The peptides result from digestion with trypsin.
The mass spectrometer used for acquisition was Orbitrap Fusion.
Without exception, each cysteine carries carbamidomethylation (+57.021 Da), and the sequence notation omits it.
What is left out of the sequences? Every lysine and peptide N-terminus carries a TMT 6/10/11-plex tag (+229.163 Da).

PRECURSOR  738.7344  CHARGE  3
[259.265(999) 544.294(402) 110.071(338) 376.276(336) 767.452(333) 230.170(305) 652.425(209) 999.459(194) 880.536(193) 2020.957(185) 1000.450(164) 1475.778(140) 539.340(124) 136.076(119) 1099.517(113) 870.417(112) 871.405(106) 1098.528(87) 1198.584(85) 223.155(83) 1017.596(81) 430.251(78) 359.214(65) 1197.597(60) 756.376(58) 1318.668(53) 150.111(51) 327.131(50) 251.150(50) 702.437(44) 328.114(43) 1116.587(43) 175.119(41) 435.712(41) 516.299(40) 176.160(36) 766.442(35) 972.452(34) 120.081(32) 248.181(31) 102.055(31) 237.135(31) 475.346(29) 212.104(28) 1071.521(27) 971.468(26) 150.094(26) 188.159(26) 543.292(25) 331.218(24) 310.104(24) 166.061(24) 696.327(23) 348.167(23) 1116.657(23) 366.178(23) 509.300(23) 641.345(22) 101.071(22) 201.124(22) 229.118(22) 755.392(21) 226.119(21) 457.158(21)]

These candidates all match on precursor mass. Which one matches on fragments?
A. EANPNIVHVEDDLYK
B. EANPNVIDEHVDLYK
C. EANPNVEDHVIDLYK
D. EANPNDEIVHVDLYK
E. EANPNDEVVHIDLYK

E = EANPNDEVVHIDLYK.

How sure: 99%
Assigned peaks:
- 376.276: y1
- 539.340: y2
- 652.425: y3
- 767.452: y4
- 880.536: y5
- 1017.596: y6
- 509.300: y6^2
- 1116.657: y7
- 359.214: b1
- 430.251: b2
- 544.294: b3
- 641.345: b4
- 755.392: b5
- 870.417: b6
- 999.459: b7
- 1098.528: b8
- 1197.597: b9
- 331.218: a1
- 516.299: a3
- 971.468: a7
- 201.124: internal-EV-28
- 212.104: internal-NP
- 223.155: internal-HI-28
- 229.118: internal-EV
- 237.135: internal-VH
- 251.150: internal-HI
- 327.131: internal-PND
- 366.178: internal-HID
- 102.055: imm(E)
- 110.071: imm(H)
- 136.076: imm(Y)
- 230.170: tag ion